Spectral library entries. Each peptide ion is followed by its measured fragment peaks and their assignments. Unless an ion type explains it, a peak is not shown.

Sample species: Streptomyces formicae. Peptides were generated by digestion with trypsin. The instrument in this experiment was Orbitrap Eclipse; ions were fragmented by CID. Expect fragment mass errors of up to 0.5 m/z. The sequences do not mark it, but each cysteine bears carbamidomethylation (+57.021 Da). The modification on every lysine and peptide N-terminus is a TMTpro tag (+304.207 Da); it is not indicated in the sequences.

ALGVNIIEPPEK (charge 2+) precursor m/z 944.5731
376.2	35	b1
451.4	39	y1
489.4	31	b2
546.4	38	b3
645.4	66	b4
677.4	47	y3
759.4	96	b5
774.5	999	y4
775.5	76	y4 iso1
872.5	200	b6
873.5	21	b6 iso1
885.5	95	y5-H2O
903.5	139	y5
904.4	28	y5 iso1
985.6	184	b7
1016.6	105	y6
1086.7	24	a8
1114.6	872	b8
1115.6	119	b8 iso1
1129.7	42	y7
1211.7	20	b9
1243.7	82	y8
1244.7	24	y8 iso1
1342.7	20	y9
1399.8	52	y10
1437.8	34	b11
1512.9	28	y11
Estimated confidence: 99%

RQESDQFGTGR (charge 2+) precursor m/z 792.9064
390.1	17	y4
461.3	52	b1
537.2	30	y5
647.3	100	y6-H2O
648.3	145	y6-NH3
665.3	758	y6
666.3	90	y6 iso1
690.5	32	a3
718.4	137	b3
762.4	46	y7-H2O
783.9	244	parent-H2O++
867.5	136	y8
868.4	24	y8 iso1
902.4	31	b5-H2O
903.4	60	b5-NH3
920.5	999	b5
921.4	104	b5 iso1
1048.5	31	b6
1106.4	22	y10-H2O
1107.4	36	y10-NH3
1124.5	50	y10
1125.6	16	y10 iso1
1195.6	19	b7
1410.7	65	b10
1411.7	31	b10 iso1
Estimated confidence: 99%

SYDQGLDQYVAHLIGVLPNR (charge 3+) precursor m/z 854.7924
386.2	241	y3
484.8	153	b6++
499.3	381	y4
598.3	196	y5
655.4	899	y6
656.4	387	y6 iso1
670.3	405	b3
671.2	153	b3 iso1
740.9	168	y13++
768.5	863	y7
798.4	256	b4
827.4	182	a5
841.8	389	b12++
881.5	373	y8
882.4	138	y8 iso1
898.4	821	b13++
947.4	169	y17++
954.4	235	b14++
968.4	185	b6
983.5	347	b15++
1018.7	573	y9
1019.6	371	y9 iso1
1033.0	531	b16++
1083.5	426	b7
1084.6	260	b7 iso1
1089.0	155	b17++
1089.6	999	y10
1188.7	207	y11
1211.5	191	b8
1212.6	160	b8 iso1
1473.6	117	b10
1544.7	204	b11
Estimated confidence: 99%

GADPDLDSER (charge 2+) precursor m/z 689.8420
391.2	189	y3
506.2	13	y4
548.3	986	b3
619.3	315	y5
620.4	23	y5 iso1
680.8	115	parent-H2O++
760.4	253	b5
831.4	999	y7
832.4	103	y7 iso1
988.5	199	b7
989.3	15	b7 iso1
1204.6	50	b9
Estimated confidence: 99%

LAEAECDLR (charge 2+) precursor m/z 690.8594
271.1	31	y2-NH3
288.2	394	y2
390.2	28	a1
418.3	99	b1
489.3	35	b2
563.2	69	y4
564.2	22	y4 iso1
590.4	32	a3
618.3	131	b3
681.9	124	parent-H2O++
763.3	82	y6
764.4	21	y6 iso1
818.5	130	b5
892.3	30	y7
963.3	139	y8
964.5	33	y8 iso1
1093.5	999	b7
1094.4	87	b7 iso1
1206.5	72	b8
Estimated confidence: 99%